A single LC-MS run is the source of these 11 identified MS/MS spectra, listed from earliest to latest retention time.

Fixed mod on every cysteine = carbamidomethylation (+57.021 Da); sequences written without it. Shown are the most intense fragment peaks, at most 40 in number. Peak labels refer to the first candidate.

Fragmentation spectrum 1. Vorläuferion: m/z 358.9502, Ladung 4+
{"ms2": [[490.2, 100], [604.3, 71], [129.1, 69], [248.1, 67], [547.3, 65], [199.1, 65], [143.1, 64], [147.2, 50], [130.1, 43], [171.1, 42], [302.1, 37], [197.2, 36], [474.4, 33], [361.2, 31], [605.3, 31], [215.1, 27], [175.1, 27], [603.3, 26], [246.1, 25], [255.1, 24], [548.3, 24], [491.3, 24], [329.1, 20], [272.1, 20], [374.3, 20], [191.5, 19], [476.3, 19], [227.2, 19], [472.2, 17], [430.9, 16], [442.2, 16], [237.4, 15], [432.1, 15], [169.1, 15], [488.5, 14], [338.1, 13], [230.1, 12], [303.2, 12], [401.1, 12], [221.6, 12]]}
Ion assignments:
147.2 → y1
246.1 → y2
476.3 → y4
374.3 → y6(2+)
430.9 → y7(2+)
488.5 → y8(2+)
401.1 → b7(2+)
129.1 → y1-18
329.1 → y3-18
Call: MKVVDLDRETVK
Confidence: secure, 99%
PTMs: none | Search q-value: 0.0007 | Precursor neutral mass: 1431.772 Da

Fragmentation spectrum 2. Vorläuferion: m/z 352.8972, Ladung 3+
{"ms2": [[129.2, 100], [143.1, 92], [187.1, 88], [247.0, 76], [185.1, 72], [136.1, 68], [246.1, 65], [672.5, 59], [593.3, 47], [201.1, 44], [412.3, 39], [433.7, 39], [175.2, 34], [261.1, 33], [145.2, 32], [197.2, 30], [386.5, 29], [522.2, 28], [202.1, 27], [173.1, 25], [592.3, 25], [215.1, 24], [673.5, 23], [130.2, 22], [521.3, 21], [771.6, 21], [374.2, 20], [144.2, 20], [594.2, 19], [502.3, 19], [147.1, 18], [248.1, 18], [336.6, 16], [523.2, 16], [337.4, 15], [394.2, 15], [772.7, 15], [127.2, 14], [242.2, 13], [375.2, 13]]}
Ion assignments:
147.1 → y1
261.1 → y2
374.2 → y3
502.3 → y4
672.5 → y6
336.6 → y6(2+)
771.6 → y7
386.5 → y7(2+)
173.1 → b2
145.2 → a2
673.5 → y6 isotope
Call: ATLVGLKLNK
Confidence: secure, 99%
PTMs: none | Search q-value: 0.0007 | Precursor neutral mass: 1055.670 Da

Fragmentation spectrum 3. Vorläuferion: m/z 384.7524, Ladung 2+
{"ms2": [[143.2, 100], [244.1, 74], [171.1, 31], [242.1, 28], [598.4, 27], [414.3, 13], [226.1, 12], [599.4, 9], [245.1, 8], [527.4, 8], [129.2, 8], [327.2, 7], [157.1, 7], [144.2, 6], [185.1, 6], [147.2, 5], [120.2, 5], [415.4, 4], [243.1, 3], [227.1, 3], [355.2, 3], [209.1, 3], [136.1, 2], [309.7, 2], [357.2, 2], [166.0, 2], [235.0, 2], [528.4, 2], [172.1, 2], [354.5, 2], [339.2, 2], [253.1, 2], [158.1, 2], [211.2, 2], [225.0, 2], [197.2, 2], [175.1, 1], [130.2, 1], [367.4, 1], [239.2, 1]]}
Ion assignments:
147.2 → y1
244.1 → y2
414.3 → y4
527.4 → y5
598.4 → y6
171.1 → b2
242.1 → b3
355.2 → b4
129.2 → y1-18
226.1 → y2-18
143.2 → a2
327.2 → a4
415.4 → y4 isotope
528.4 → y5 isotope
599.4 → y6 isotope
Call: AVALGLPK
Confidence: secure, 99%
PTMs: none | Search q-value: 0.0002 | Precursor neutral mass: 767.490 Da

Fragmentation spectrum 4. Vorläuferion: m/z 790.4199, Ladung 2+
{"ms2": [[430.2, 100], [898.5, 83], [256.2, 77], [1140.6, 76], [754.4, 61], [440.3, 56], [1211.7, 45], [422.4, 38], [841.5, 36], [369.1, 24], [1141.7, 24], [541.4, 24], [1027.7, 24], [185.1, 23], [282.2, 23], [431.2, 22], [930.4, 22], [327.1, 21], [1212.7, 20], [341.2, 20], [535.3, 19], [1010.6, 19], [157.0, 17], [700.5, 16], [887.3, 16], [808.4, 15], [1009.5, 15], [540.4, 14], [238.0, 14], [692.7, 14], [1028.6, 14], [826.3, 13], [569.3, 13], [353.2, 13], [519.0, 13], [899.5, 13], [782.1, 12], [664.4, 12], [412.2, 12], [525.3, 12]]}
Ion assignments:
430.2 → y4
754.4 → y7
841.5 → y8
898.5 → y9
1027.7 → y10
1140.6 → y11
1211.7 → y12
185.1 → b2
256.2 → b3
369.1 → b4
440.3 → b5
826.3 → b9
540.4 → y5-18
1009.5 → y10-18
1010.6 → y10-17
238.0 → b3-18
422.4 → b5-18
535.3 → b6-18
664.4 → b7-18
808.4 → b9-18
157.0 → a2
341.2 → a4
525.3 → a6
431.2 → y4 isotope
899.5 → y9 isotope
1028.6 → y10 isotope
1141.7 → y11 isotope
1212.7 → y12 isotope
Call: SPALALEGSPVQPGEK
Confidence: secure, 99%
PTMs: none | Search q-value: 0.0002 | Precursor neutral mass: 1578.825 Da

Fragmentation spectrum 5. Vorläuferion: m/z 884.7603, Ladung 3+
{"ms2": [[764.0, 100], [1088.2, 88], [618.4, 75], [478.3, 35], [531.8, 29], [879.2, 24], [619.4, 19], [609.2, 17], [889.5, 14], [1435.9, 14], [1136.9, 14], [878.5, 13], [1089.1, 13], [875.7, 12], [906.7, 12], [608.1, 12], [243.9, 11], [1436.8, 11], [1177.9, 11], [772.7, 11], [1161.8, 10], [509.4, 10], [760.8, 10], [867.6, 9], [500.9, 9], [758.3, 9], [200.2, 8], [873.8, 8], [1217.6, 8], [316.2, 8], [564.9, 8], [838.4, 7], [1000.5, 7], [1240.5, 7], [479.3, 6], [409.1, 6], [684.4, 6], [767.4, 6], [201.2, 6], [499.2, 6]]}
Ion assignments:
478.3 → y4
906.7 → y8
531.8 → y9(2+)
1177.9 → y10
760.8 → y14(2+)
764.0 → y21(3+)
875.7 → b7
1088.2 → b20(2+)
1161.8 → b21(2+)
1217.6 → y11-17
889.5 → y17(2+) or y8-17
879.2 → precursor-18(3+)
479.3 → y4 isotope
Call: SFEPREEGAEAQSGDRVTIDFVGR
Confidence: probable, 90%
PTMs: none | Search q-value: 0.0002 | Precursor neutral mass: 2651.259 Da

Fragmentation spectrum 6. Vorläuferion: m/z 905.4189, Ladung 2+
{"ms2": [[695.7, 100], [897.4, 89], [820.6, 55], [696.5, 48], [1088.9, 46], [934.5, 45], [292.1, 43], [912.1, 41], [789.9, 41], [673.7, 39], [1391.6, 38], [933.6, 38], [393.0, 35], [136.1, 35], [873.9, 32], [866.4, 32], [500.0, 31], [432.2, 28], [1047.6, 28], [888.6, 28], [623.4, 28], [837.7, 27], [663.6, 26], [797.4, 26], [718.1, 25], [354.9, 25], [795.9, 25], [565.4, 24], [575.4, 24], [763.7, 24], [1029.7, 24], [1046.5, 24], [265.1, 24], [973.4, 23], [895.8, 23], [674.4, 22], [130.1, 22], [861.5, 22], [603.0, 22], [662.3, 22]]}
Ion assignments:
432.2 → y4
674.4 → y6
933.6 → y9
1046.5 → y10
695.7 → y13(2+)
292.1 → b3
934.5 → b9
1029.7 → y10-17
897.4 → precursor-17(2+)
136.1 → imm Y
Call: AGYEPVM[Oxidation]LGSDLEGEAR
Confidence: probable, 90%
PTMs: oxidation on M7 | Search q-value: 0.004 | Precursor neutral mass: 1808.823 Da

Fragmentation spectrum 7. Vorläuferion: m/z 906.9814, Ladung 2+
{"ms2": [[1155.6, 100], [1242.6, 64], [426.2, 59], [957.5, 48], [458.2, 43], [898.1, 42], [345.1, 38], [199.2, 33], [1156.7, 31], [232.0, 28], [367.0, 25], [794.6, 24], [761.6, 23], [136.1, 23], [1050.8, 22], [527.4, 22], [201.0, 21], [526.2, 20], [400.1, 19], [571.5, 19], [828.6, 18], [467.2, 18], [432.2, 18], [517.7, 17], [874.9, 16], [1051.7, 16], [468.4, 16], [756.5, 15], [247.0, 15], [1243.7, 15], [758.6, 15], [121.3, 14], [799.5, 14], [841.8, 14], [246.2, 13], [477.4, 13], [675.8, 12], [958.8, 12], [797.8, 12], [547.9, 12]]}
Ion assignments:
246.2 → y2
761.6 → y7
957.5 → y9
1155.6 → y11
1242.6 → y12
758.6 → y14(2+)
458.2 → b4
571.5 → b5
199.2 → a2
898.1 → precursor-18(2+)
1156.7 → y11 isotope
1243.7 → y12 isotope
Call: LIACLSPTPVGTDELAR
Confidence: probable, 90%
PTMs: only the fixed ones | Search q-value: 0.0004 | Precursor neutral mass: 1811.948 Da

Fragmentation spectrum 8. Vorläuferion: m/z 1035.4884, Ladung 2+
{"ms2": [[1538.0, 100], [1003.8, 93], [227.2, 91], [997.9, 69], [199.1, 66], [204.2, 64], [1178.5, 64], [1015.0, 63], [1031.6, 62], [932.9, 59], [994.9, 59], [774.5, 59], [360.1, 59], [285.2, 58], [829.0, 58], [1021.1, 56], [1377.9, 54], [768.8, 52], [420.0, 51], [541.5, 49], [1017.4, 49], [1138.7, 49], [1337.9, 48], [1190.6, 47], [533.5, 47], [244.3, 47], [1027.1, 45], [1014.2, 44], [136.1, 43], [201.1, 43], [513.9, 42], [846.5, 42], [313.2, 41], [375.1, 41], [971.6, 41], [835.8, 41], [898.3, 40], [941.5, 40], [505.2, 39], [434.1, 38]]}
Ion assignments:
204.2 → y2
1377.9 → y13
1538.0 → y14
971.6 → y18(2+)
533.5 → y5 or b6
136.1 → imm Y
Call: GAGAYICGEESSLIESLEGK
Confidence: probable, 90%
PTMs: only the fixed ones | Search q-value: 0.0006 | Precursor neutral mass: 2068.962 Da

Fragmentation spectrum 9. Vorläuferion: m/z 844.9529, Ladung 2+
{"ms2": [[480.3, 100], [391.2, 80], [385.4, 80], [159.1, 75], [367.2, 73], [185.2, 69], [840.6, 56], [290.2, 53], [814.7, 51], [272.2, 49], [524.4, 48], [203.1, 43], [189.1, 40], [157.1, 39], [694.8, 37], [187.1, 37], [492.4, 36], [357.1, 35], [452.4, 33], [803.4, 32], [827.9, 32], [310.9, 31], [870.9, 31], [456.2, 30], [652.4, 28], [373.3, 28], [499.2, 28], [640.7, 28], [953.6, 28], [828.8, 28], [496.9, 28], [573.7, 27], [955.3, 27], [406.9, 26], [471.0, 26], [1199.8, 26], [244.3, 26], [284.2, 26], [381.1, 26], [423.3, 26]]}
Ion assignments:
189.1 → y2
290.2 → y3
391.2 → y4
185.2 → b2
284.2 → b3
385.4 → b4
1199.8 → b12
373.3 → y4-18
367.2 → b4-18
480.3 → b5-18
953.6 → b10-18
157.1 → a2
Call: AIVTLAEGDTIDVTTGL
Confidence: secure, 99%
PTMs: none | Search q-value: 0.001 | Precursor neutral mass: 1687.891 Da

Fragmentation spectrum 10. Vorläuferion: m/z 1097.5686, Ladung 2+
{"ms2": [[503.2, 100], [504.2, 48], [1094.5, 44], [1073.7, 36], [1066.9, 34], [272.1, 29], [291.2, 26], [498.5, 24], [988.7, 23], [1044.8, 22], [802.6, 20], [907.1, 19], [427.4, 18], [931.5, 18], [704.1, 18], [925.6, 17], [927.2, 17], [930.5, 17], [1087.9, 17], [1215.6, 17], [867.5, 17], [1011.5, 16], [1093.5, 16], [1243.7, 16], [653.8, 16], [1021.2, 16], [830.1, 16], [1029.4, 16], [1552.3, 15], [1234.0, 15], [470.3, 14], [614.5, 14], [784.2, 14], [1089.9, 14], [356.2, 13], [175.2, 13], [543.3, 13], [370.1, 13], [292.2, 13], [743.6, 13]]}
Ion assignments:
291.2 → y3
503.2 → y5
930.5 → y10
1093.5 → y11
498.5 → b5
988.7 → b9
470.3 → a5
1073.7 → a10
Call: LITGIEVFDLYEGAGIPDGSK
Confidence: probable, 90%
PTMs: none | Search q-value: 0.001 | Precursor neutral mass: 2193.123 Da

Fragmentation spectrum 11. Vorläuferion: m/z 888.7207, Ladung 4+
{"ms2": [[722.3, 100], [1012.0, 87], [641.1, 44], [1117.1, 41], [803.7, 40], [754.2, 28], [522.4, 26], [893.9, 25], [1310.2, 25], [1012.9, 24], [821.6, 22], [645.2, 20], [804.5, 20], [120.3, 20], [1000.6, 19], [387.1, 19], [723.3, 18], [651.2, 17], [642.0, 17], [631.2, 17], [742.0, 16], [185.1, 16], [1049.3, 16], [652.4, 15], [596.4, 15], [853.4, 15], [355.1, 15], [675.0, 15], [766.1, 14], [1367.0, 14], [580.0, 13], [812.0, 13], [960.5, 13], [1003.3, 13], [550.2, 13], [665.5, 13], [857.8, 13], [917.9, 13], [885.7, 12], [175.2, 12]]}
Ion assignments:
175.2 → y1
522.4 → y4
651.2 → y5
722.3 → y6
821.6 → y7
1049.3 → y9
766.1 → y14(2+)
641.1 → b12(2+)
754.2 → b14(2+)
803.7 → b15(2+)
1012.0 → b19(2+)
675.0 → b19(3+)
1117.1 → b21(2+)
120.3 → imm F
723.3 → y6 isotope
Call: LKANRPAGDFPLPEVPTFAPLVGDDLVAEFAER
Confidence: probable, 90%
PTMs: none | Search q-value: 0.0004 | Precursor neutral mass: 3550.854 Da

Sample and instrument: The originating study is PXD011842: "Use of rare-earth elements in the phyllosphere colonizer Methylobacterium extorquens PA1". Sample: Methylorubrum extorquens PA1. The digesting enzyme was trypsin. Fragmentation was carried out by HCD, with Orbitrap Fusion as the instrument. Fragment tolerance: 0.5 m/z.